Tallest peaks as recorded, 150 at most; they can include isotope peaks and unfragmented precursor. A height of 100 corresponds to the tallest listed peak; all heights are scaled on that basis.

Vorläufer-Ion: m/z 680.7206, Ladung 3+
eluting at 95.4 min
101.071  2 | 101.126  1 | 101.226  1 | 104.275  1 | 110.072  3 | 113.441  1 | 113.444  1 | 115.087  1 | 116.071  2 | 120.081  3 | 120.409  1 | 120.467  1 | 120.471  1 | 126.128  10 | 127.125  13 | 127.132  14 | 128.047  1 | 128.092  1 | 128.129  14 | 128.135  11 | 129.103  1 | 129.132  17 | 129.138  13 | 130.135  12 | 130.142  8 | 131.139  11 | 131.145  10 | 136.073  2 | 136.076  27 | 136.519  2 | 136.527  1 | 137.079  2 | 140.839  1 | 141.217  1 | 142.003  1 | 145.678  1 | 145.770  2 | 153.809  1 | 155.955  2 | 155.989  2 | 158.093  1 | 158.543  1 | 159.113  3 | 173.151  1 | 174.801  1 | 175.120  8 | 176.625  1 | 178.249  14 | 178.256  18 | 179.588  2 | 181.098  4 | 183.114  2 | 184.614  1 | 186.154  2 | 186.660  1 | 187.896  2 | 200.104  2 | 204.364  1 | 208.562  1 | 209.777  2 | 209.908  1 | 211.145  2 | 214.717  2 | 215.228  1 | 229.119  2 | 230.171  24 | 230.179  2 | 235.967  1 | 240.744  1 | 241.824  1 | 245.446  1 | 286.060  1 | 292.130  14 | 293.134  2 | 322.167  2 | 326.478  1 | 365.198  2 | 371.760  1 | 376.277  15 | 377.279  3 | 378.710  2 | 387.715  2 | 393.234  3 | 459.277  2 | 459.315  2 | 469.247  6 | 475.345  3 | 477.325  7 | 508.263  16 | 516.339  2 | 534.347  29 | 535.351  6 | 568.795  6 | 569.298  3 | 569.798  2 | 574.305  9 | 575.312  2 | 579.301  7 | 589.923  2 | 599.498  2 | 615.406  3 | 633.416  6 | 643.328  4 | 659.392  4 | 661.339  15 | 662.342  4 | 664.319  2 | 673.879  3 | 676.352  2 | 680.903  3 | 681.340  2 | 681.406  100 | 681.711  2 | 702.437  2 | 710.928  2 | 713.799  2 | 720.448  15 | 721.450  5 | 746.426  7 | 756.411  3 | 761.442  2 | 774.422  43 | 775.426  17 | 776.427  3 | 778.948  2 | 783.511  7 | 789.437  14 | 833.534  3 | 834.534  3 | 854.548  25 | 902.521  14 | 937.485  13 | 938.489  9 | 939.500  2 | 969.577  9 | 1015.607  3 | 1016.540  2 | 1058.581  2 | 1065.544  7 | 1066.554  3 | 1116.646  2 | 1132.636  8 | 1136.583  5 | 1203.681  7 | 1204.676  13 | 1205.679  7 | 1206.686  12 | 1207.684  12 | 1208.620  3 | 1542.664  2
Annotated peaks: 376.277 (y1) | 477.325 (y2) | 534.347 (y3) | 633.416 (y4) | 720.448 (y5) | 833.534 (y6) | 459.277 (b2) | 574.305 (b3) | 661.339 (b4) | 774.422 (b5) | 937.485 (b6) | 1065.544 (b7) | 1136.583 (b8) | 459.315 (y2-18) | 516.339 (y3-18) | 615.406 (y4-18) | 702.437 (y5-18) | 643.328 (b4-18) | 756.411 (b5-18) | 746.426 (a5) | 101.071 (immonium Q) | 136.076 (immonium Y) | 230.171 (tag ion) | 126.128 (tag reporter) | 127.125 (tag reporter) | 127.132 (tag reporter) | 128.129 (tag reporter) | 128.135 (tag reporter) | 129.132 (tag reporter) | 129.138 (tag reporter) | 130.135 (tag reporter) | 130.142 (tag reporter) | 131.139 (tag reporter) | 131.145 (tag reporter) | 137.079 (immonium Y 13C) | 377.279 (y1 13C) | 535.351 (y3 13C) | 575.312 (b3 13C) | 662.342 (b4 13C) | 721.450 (y5 13C) | 775.426 (b5 13C) | 776.427 (b5 13C2) | 834.534 (y6 13C) | 938.489 (b6 13C) | 939.500 (b6 13C2) | 1066.554 (b7 13C)
Rank 1: (+229.16)-TQDSIYQAALSVGTK(+229.16)
Conf.: 0.99
PTMs: a TMT 6/10/11-plex tag on the N-terminus and a TMT 6/10/11-plex tag on K15
Precursor mass error: +4.7 ppm
Bond coverage: 13 of 14
From protein: Flagellar hook-associated protein 3 (Dhaf_4194, B8FTV9)
Location: 302-316
Observed mass: 2039.140 Da
Order taken from the database: T1-Q2
Probable co-eluting peptide: (+229.16)-YDAPLLLTAR, charge 2, m/z 681.41; its peaks: 175.120 (y1) | 508.263 (b2) | 579.301 (b3) | 676.352 (b4) | 783.511 (y7) | 789.437 (b5) | 854.548 (y8) | 902.521 (b6) | 969.577 (y9) | 1015.607 (b7)

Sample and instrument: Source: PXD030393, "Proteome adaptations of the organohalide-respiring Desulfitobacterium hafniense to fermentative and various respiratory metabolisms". Sample from Desulfitobacterium hafniense DCB-2. Conditions of this sample: strain: DCB-2; material: cells; extract: OFF-Gel peptide fraction; fraction: 03. Enzyme used for proteolysis: trypsin. Spectra were recorded on Orbitrap Fusion Lumos using HCD fragmentation.